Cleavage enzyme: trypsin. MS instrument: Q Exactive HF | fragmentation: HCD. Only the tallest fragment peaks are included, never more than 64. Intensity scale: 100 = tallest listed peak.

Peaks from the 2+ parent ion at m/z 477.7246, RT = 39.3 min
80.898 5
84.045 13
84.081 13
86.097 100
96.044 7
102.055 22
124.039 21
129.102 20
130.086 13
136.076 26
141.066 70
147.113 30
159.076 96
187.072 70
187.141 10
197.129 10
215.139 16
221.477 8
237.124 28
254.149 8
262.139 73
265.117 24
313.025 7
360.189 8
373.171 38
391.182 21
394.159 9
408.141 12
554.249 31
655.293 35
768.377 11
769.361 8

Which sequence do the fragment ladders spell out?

Neutral mass 953.435 Da (precursor m/z 477.7246, 2+).

Reading from the C-terminal end, the y series starts at water plus a proton (19.018):
y1 147.113: +128.095 = K
y2 262.139: +115.026 = D
y3 391.182: +129.043 = E
y4 554.249: +163.067 = Y
y5 655.293: +101.044 = T
y6 768.377: +113.084 = L/I
Subtract the last y ion from the whole peptide (MH+): 186.06 = a gap, perhaps W, or A + D, or E + G

Combined: (186.06 Da)LTYEDK. These steps give only the mass of each gap. L is written for L/I.

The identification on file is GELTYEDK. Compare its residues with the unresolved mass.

186.06 = GE (calculated 186.064)
The whole peptide comes to 953.434 Da, against 953.435 measured.

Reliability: very strong, 99%
Peak labels: 84.05 [imm. E-H2O] | 84.08 [imm. K-NH3] | 86.10 [imm. L/I] | 102.06 [imm. E] | 129.10 [y1-H2O] | 130.09 [y1-NH3] | 136.08 [imm. Y] | 147.11 [y1] | 159.08 [a2] | 187.07 [b2] | 197.13 [internal-LT-H2O] | 215.14 [internal-LT] | 237.12 [internal-TY-CO] | 262.14 [y2] | 265.12 [internal-TY] | 373.17 [y3-H2O] | 391.18 [y3] | 394.16 [internal-TYE] | 408.14 [internal-YED] | 554.25 [y4] | 655.29 [y5] | 768.38 [y6]